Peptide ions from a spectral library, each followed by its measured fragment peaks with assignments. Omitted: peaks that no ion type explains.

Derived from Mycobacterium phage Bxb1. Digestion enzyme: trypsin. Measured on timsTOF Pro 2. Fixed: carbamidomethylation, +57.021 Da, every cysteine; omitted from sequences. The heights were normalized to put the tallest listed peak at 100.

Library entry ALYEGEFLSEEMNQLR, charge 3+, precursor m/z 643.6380
277.117 (8) internal EF; 288.202 (8) y2; 386.690 (9) y6-H2O^2; 416.258 (17) y3; 477.233 (10) b4; 495.217 (7) y8-NH3^2; 513.277 (10) y4-NH3; 530.300 (71) y4; 661.341 (100) y5; 663.294 (30) b6;
772.368 (12) y6-H2O; 782.369 (22) a7; 790.386 (67) y6; 810.360 (37) b7; 863.882 (7) y14-H2O^2; 901.413 (14) y7-H2O; 919.424 (33) y7; 923.449 (8) b8; 1006.456 (57) y8; 1139.533 (12) b10
Certainty: very strong